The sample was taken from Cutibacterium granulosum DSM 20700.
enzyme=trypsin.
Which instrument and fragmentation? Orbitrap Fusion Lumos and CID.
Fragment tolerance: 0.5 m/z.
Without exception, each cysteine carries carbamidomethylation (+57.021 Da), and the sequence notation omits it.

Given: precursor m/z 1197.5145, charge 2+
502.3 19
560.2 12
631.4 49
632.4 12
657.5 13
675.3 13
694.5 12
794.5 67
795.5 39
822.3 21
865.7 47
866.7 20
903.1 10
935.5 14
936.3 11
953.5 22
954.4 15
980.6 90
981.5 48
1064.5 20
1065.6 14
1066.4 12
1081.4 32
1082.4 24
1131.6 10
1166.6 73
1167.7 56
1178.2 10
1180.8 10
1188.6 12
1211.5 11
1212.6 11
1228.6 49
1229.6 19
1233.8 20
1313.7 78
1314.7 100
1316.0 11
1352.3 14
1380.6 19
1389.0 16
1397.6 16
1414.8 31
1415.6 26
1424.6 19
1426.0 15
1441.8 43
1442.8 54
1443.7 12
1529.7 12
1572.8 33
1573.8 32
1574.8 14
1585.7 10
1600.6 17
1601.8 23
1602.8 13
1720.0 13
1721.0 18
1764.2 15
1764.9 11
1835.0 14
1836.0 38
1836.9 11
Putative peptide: DAQNMDFMQFWDAYEDIVR (very high, 99%)
Theoretical neutral mass: 2393.0093 Da; Matched intensity: 66%; Bond coverage: 11 of 18; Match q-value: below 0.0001; Measured neutral mass: 2393.014 Da
Explained peaks:
mz,ion
502.3,y4
560.2,b5
631.4,y5
632.4,y5 isotope
657.5,y10^2+
675.3,b6
794.5,y6
795.5,y6 isotope
822.3,b7
865.7,y7
866.7,y7 isotope
935.5,b8-H2O
953.5,b8
954.4,b8 isotope
980.6,y8
981.5,y8 isotope
1064.5,b9-NH3
1065.6,b9-NH3 isotope
1081.4,b9
1082.4,b9 isotope
1166.6,y9
1167.7,y9 isotope
1188.6,parent-H2O^2+
1211.5,b10-NH3
1212.6,b10-NH3 isotope
1228.6,b10
1229.6,b10 isotope
1313.7,y10
1397.6,b11-NH3
1441.8,y11
1529.7,b12
1572.8,y12
1573.8,y12 isotope
1600.6,b13
1720.0,y13
1835.0,y14